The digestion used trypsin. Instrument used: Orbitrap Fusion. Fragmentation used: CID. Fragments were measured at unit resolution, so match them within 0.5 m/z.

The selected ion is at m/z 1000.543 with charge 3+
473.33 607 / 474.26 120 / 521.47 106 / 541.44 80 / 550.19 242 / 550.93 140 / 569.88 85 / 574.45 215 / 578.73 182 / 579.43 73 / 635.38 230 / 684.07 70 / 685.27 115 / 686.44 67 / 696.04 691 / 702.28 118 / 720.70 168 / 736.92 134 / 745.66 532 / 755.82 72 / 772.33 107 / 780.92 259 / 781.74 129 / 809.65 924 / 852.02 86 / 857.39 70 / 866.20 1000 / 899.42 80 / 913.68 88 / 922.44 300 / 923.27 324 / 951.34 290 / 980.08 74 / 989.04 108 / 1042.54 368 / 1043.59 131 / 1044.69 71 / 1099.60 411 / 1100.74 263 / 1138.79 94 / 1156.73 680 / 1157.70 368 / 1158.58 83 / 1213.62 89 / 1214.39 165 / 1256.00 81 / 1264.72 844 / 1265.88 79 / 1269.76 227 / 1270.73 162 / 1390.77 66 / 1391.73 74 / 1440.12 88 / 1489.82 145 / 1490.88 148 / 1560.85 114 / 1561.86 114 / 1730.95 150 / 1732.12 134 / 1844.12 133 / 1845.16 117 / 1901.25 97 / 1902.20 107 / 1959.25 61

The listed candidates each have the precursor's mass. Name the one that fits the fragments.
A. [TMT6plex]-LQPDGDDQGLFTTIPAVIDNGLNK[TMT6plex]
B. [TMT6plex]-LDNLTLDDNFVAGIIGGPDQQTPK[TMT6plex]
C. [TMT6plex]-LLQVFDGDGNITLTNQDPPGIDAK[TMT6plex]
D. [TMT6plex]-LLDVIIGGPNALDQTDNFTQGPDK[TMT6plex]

Final answer: B, [TMT6plex]-LDNLTLDDNFVAGIIGGPDQQTPK[TMT6plex]. Series b and y, matched ions: 11 for A, 23 for B, 3 for C and 0 for D.

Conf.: 0.99
Interpreted peaks:
m/z 866.20: b14 2+
m/z 809.65: b13 2+
m/z 696.04: b10 2+
m/z 1156.73: y9
m/z 473.33: y2
m/z 745.66: b11 2+
m/z 1099.60: y8
m/z 1042.54: y7
m/z 1157.70: y9 M+1
m/z 922.44: b15 2+
m/z 951.34: b16 2+
m/z 1100.74: y8 M+1
m/z 780.92: b12 2+
m/z 635.38: y10 2+
m/z 1269.76: y10
m/z 574.45: y3
m/z 720.70: y12 2+
m/z 1270.73: y10 M+1
m/z 1730.95: b14
m/z 1490.88: b11 M+1
m/z 1489.82: b11
m/z 1732.12: b14 M+1
m/z 1844.12: b15
m/z 1043.59: y7 M+1
m/z 474.26: y2 M+1
m/z 1845.16: b15 M+1
m/z 1560.85: b12
m/z 1561.86: b12 M+1
m/z 1213.62: b21 2+
m/z 913.68: b15-H2O 2+
m/z 541.44: y8-H2O 2+
m/z 755.82: y13 2+
m/z 1390.77: b10